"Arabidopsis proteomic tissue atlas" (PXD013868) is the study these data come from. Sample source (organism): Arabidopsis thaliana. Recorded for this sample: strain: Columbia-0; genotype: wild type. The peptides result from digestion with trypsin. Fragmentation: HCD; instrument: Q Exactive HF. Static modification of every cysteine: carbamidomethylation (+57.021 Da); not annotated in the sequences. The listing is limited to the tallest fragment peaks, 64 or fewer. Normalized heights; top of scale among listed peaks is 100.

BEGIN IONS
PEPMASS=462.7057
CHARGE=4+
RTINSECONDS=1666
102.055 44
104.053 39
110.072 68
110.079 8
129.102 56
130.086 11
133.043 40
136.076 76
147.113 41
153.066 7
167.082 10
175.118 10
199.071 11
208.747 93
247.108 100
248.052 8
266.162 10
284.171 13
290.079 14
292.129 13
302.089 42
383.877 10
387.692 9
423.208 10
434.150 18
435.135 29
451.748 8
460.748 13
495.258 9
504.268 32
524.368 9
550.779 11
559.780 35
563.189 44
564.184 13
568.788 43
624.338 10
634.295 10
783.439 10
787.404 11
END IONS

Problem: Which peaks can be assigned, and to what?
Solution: 147.113 -> y1; 284.171 -> y2; 783.439 -> y6; 460.748 -> y7++; 504.268 -> y8++; 568.788 -> y9++; 423.208 -> y10+++; 292.129 -> b2; 129.102 -> y1-H2O; 130.086 -> y1-NH3; 266.162 -> y2-H2O; 451.748 -> y7-H2O++; 495.258 -> y8-H2O++; 559.780 -> y9-H2O++; 434.150 -> b3-H2O; 435.135 -> b3-NH3; 563.189 -> b4-H2O; 290.079 -> int. CE; 102.055 -> Imm-E; 104.053 -> Imm-M; 110.072 -> Imm-H; 133.043 -> Imm-C(cam); 136.076 -> Imm-Y

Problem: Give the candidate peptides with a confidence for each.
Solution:
#1 QYCEMESHEEKLHK, 99%

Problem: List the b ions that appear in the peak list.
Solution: b2.

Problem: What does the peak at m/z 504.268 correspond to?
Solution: The ion at m/z 504.268 is y8++, corresponding to the last 8 residues (SHEEKLHK), charge 2+.

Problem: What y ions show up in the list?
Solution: y1, y2, y6, y7, y8, y9 and y10.